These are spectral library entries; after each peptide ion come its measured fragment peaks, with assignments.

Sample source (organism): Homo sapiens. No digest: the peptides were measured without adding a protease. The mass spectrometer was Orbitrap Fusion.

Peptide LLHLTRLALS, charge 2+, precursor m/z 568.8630
- 86.097 574 Imm-L/I
- 110.072 640 Imm-H
- 136.077 103
- 199.182 154 a2
- 223.158 160
- 251.153 245
- 364.238 283 b3
- 660.411 630 y6
- 664.432 121
- 692.428 268
- 773.495 1164 y7
- 805.512 272
- 847.560 189 b7
- 892.545 133 y8-18
- 910.556 2157 y8
- 918.597 636 b8
- 1023.641 183 y9
- 1031.681 463 b9
- 1117.715 173
- 1136.590 422
- 1136.727 10000 prec
Confidence in the match: 99%

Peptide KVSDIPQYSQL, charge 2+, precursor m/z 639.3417
- 101.070 202 Imm-Q
- 115.086 154
- 129.102 336
- 132.102 147 y1
- 136.075 573 Imm-Y
- 173.484 493
- 183.150 127
- 197.129 184
- 216.098 354 int(SQ)
- 226.118 778 int(PQ)
- 242.150 555 y2-18
- 243.134 347 y2-17
- 260.161 215 y2
- 302.136 153 int(VSD)
- 315.202 118 b3
- 330.166 192 y3-17
- 347.194 291 y3
- 366.213 121
- 384.225 288
- 387.222 107
- 389.183 325 int(PQY)
- 412.220 221 b4-18
- 430.231 344 b4
- 476.215 182 int(PQYS)
- 493.235 150 y4-17
- 510.260 279 y4
- 515.320 569 a5
- 525.303 130 b5-18
- 543.315 4163 b5
- 559.793 105
- 564.789 525 b10-18^2
- 565.937 104
- 591.864 110
- 604.274 434 int(PQYSQ)
- 687.330 114
- 717.361 148 y6-18
- 718.343 431 y6-17
- 735.369 4626 y6
- 768.426 1372 b7
- 912.168 128
- 912.361 126
- 931.492 1388 b8
- 953.526 132
- 1000.519 151 b9-18
- 1018.525 953 b9
- 1146.581 1200 b10
- 1174.573 139
- 1259.664 952
- 1277.675 10000 prec
Confidence in the match: 99%